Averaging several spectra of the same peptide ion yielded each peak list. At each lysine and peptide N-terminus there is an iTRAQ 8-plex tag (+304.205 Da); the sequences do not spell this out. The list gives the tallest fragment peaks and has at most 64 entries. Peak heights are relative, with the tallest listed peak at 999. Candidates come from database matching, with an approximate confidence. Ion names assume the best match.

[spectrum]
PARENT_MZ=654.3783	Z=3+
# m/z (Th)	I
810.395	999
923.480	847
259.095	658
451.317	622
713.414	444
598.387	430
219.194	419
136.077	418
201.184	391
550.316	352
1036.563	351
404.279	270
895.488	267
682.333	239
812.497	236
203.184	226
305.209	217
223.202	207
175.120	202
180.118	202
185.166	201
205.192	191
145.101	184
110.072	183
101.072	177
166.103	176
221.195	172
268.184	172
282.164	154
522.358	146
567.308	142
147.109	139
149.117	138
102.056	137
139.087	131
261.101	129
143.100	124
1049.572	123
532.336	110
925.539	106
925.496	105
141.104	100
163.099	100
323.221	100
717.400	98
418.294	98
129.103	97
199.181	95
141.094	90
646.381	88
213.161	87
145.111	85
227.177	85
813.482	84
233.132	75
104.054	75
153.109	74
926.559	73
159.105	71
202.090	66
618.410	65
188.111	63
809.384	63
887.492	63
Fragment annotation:
305.209: intact tag
451.317: y_1
567.308: b_2
598.387: y_2
682.333: b_3
713.414: y_3
810.395: b_5
895.488: a_6
923.480: b_6
1036.563: b_7
Candidate sequences:
1. FDDAGLILVDFK | almost certain, 99%
Modified residues: only the fixed ones | Elemental formula: C78[13C]14H145N19[15N]2O25 | Calculated monoisotopic mass: 1960.1131 Da | Share of listed intensity explained: 35%

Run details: Organism: Escherichia coli. The spectra were recorded with HCD fragmentation.